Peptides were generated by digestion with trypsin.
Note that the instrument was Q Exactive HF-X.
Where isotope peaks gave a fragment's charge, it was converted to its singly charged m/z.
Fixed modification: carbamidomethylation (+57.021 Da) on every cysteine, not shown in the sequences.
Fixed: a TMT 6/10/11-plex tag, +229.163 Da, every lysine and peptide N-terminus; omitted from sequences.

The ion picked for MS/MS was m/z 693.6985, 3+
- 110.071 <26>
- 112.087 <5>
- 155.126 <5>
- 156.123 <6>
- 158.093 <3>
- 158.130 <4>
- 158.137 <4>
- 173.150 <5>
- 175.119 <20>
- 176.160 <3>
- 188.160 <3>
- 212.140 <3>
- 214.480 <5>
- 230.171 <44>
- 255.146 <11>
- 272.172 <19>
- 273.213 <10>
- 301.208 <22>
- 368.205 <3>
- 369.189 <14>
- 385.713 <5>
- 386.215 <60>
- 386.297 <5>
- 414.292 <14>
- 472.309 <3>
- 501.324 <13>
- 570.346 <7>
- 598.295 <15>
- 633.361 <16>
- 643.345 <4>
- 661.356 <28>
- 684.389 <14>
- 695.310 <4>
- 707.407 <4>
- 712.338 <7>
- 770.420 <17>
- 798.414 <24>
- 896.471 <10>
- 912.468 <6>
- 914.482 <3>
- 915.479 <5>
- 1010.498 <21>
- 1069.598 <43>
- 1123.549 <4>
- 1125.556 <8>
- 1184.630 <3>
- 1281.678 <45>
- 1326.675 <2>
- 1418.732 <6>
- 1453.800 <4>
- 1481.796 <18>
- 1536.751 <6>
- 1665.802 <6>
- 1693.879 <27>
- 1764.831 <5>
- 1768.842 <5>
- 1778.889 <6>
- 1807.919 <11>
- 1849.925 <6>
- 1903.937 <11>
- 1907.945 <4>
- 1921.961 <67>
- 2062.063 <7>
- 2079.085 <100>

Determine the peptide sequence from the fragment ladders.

The precursor at m/z 693.6985 with charge 3+ has a neutral mass of 2078.074 Da.

Beginning at water plus a proton (19.018), read the y ions from the C-terminus:
y1 175.119: +156.101 = R
y2 272.172: +97.053 = P
y3 386.215: +114.043 = N
y5 598.295: +212.080 = a gap that could be D + P
y6 712.338: +114.043 = N
y7 1069.598: +357.260 = K(+229.16)
y8 1184.630: +115.032 = D
y9 1281.678: +97.048 = P
y10 1418.732: +137.054 = H
y12 1665.802: +247.070 = a gap that could be C(+57.02) + S
y13 1778.889: +113.087 = L/I
Beyond the last y ion, up to the whole peptide (MH+): 300.19 = A with the terminal +229.16

b series, N-terminal end first, starting from the mass of a proton (1.007):
b1 301.208: +300.201 = A with the terminal +229.16
b2 414.292: +113.084 = L/I
b3 501.324: +87.032 = S
b4 661.356: +160.032 = C(+57.02)
b5 798.414: +137.058 = H
b7 1010.498: +212.084 = a gap that could be D + P
b9 1481.796: +471.298 = a gap that could be K(+229.16) + N
b11 1693.879: +212.083 = a gap that could be D + P
b12 1807.919: +114.040 = N
Interval from the last b ion to the full peptide (MH+ less H2O): 253.15 = a gap that could be P + R

Sequence with mass gaps: ALSCHPDKN[gap 212.083]NPR. L = Leu or Ile.

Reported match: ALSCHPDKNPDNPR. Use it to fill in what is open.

- PD: calculated 212.080, observed 212.083
Calculated mass 2078.073 Da; observed 2078.074 Da.

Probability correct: 99%
Identified fragments:
110.07,immonium H
112.09,immonium R-NH3
158.09,y1-NH3
175.12,y1
230.17,tag ion
255.15,y2-NH3
272.17,y2
273.21,a1
301.21,b1
368.21,y3-H2O
369.19,y3-NH3
386.22,y3
386.30,a2
414.29,b2
472.31,internal KN
501.32,b3
570.35,internal PDK
598.30,y5
633.36,a4
643.35,b4-H2O
661.36,b4
684.39,internal PDKN
695.31,y6-NH3
707.41,internal HPDK
712.34,y6
770.42,a5
798.41,b5
896.47,internal PDKNPD
1010.50,b7
1069.60,y7
1184.63,y8
1281.68,y9
1418.73,y10
1453.80,a9
1481.80,b9
1665.80,y12
1693.88,b11
1778.89,y13
1807.92,b12
2079.09,parent